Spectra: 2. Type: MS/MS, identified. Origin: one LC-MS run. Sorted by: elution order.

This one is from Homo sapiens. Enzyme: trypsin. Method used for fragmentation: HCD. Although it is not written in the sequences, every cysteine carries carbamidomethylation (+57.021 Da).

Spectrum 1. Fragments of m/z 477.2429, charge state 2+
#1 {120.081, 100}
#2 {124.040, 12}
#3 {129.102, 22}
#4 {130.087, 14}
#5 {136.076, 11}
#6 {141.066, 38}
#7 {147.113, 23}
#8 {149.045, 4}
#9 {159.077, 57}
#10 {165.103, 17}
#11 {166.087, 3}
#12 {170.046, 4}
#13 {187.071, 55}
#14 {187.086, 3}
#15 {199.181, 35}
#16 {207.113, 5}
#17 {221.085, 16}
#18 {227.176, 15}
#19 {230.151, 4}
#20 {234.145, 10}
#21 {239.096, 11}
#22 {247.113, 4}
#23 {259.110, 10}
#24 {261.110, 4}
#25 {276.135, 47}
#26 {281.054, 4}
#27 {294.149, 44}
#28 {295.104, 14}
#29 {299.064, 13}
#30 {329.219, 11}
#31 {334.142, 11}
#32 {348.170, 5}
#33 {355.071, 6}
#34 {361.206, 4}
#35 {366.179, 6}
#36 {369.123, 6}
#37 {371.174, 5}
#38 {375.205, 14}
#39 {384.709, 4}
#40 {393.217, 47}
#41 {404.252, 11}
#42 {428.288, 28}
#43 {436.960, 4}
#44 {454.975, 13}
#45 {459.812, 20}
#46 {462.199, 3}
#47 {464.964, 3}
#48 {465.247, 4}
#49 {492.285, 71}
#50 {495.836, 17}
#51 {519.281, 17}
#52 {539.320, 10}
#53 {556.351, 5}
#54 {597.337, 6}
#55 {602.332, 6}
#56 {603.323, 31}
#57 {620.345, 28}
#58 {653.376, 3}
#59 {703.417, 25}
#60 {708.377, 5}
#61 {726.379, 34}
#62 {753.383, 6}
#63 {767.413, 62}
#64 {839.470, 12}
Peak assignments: imm. F 120.081; y4 492.285; y6 767.413; a2 159.077; b2 187.071; y3 393.217; int FQ 276.135; y2 294.149; y5-NH3 603.323; y4-CH4SO 428.288; y5 620.345; y6-CH4SO 703.417; y1 147.113; y1-H2O 129.102; y1-NH3 130.087; y3-H2O 375.205; b3 334.142; y3-CH4SO 329.219; y2-CH4SO 230.151; int VM[Oxidation] 247.113; b4 462.199
Likeliest peptide: GEFQVVM[Oxidation]K
Match probability: 0.99

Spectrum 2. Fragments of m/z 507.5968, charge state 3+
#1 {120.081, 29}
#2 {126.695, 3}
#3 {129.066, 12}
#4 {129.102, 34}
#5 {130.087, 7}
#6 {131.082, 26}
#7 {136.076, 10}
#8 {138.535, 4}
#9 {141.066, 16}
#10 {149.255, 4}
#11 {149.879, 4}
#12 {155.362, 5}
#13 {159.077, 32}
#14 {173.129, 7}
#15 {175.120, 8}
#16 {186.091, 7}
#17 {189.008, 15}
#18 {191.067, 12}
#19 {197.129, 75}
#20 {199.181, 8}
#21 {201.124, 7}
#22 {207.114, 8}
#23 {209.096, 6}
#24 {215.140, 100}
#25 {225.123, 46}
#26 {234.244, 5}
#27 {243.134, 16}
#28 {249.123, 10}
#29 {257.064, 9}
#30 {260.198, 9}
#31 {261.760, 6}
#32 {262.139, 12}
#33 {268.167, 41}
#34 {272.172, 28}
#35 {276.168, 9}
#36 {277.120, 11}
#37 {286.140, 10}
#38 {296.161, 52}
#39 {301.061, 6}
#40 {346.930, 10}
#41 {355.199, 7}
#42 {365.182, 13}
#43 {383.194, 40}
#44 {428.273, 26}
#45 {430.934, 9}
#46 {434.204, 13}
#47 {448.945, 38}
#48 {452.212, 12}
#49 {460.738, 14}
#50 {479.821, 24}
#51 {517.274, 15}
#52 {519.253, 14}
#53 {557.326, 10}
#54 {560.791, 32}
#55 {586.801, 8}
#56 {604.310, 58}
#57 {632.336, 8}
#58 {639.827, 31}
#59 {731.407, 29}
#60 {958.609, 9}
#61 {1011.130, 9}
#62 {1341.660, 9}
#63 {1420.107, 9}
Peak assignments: a2 215.140; y10^2+ 604.310; b3-H2O 296.161; b2-H2O 225.123; b4-H2O 383.194; int AS 159.077; y9^2+ 560.791; y11^2+ 639.827; y2 272.172; int AS-CO 131.082; y3 428.273; int AS-H2O 141.066; b2 243.134; y8^2+ 517.274; y7^2+ 460.738; y7-NH3^2+ 452.212; imm. Y 136.076; y4 557.326; y1 175.120; int SL-CO 173.129; int SL 201.124
Likeliest peptide: ELASSLAYEERPR
Match probability: 0.99